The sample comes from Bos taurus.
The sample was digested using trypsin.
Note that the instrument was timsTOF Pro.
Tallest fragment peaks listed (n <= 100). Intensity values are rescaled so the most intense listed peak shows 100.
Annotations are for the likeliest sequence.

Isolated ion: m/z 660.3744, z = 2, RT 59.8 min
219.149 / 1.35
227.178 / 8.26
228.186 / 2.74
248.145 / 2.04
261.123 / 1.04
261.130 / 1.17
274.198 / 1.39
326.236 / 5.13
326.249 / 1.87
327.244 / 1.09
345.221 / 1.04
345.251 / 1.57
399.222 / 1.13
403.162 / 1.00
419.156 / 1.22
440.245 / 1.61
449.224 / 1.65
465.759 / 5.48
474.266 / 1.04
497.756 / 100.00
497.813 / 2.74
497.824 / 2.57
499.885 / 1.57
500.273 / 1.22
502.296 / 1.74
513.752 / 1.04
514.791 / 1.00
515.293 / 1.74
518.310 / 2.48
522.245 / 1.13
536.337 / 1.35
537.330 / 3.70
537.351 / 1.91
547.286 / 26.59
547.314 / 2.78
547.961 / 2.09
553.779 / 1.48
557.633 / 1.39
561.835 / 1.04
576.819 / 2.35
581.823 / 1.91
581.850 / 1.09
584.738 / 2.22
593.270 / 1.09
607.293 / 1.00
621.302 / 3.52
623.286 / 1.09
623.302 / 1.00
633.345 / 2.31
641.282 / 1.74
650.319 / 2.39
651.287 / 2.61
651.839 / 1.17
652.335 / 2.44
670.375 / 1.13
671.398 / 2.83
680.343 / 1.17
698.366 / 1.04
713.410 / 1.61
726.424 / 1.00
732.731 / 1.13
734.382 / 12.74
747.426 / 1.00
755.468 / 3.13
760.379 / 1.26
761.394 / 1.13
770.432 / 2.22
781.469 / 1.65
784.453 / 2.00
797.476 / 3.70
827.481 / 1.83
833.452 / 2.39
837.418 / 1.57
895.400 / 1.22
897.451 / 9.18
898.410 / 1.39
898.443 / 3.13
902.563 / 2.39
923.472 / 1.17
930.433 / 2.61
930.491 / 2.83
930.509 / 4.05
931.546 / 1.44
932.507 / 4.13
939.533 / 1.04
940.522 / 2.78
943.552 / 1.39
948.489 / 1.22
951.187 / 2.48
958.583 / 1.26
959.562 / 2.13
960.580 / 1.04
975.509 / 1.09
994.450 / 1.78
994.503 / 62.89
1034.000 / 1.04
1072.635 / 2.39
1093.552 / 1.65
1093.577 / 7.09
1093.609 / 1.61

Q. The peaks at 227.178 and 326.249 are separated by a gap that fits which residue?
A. The distance between the peaks is 99.071, which fits the residue mass of valine (V), 99.068.

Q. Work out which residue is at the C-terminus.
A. Arginine, i.e. R.

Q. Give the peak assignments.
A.
345.221 y3 +AVR
474.266 y4 +E
621.302 y5 +M(ox)
734.382 y6 +L
897.451 y7 +Y
449.224 y7++
994.503 y8 +P
497.756 y8++
1093.577 y9 +V
547.286 y9++
227.178 b2 +LL
326.249 b3 +V
975.509 b8
833.452 y7-CH4SO
930.509 y8-CH4SO
465.759 y8-CH4SO++
515.293 y9-CH4SO++
261.123 internal PY

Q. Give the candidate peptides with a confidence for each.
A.
1. LLVPYLM(ox)EAVR, almost certain

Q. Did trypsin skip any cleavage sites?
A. No site was missed.

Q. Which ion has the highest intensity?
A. The m/z 497.756 peak is y8++, meaning the last 8 residues (PYLMEAVR), charge 2+.